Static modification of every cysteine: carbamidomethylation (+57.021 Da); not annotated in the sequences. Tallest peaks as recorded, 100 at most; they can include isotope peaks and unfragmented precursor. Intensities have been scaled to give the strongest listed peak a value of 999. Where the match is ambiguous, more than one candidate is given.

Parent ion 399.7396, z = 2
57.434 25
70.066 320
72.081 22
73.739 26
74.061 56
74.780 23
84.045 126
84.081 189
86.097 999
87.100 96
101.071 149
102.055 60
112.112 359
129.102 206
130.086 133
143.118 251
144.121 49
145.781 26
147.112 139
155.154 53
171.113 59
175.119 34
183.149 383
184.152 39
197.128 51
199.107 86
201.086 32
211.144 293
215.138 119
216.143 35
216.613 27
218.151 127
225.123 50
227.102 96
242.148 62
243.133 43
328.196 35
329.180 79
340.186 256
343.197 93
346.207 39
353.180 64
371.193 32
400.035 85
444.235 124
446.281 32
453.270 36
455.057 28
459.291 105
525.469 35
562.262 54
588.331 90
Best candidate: [Delta:H(2)C(2)]-LAELQAK
Confidence in the match: 90%
Next best: none
Theoretical neutral mass: 797.4647 Da | Precursor error: -0.1 ppm | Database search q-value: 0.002 | Protein: Programmed cell death protein 5 (Pdcd5, P56812) | Protein positions: 14-20
Identified fragments: Imm-E-18 (84.045), Imm-K-17 (84.081), Imm-L/I (86.097), Imm-L/I iso1 (87.100), Imm-Q (101.071), Imm-E (102.055), a1 (112.112), y1-18 (129.102), y1-17 (130.086), y1 (147.112), a2 (183.149), a2 iso1 (184.152), int(AE) (201.086), b2 (211.144), int(EL-28) (215.138), int(EL-28) iso1 (216.143), y2 (218.151), int(EL-18) (225.123), int(LQ) (242.148), int(EL) (243.133), y3-18 (328.196), y3-17 (329.180), b3 (340.186), y3 (346.207), int(ELQ-18) (353.180), int(ELQ) (371.193), b4 (453.270), y4 (459.291), y5 (588.331)

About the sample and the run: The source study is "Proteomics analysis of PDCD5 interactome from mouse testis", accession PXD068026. Sample origin: Mus musculus. The study identifies proteins that interact with PDCD5 in mouse testis. PDCD5 was immunoprecipitated from wild type mouse testis and the co-purified proteins were identified by LC-MS/MS. Sample conditions: material: testis; genotype: wild type; extract: PDCD5 immunoprecipitate. Protease for the digest: trypsin. The measurements were made on Q Exactive Plus. Charge deconvolution was applied to those fragments whose charge was readable.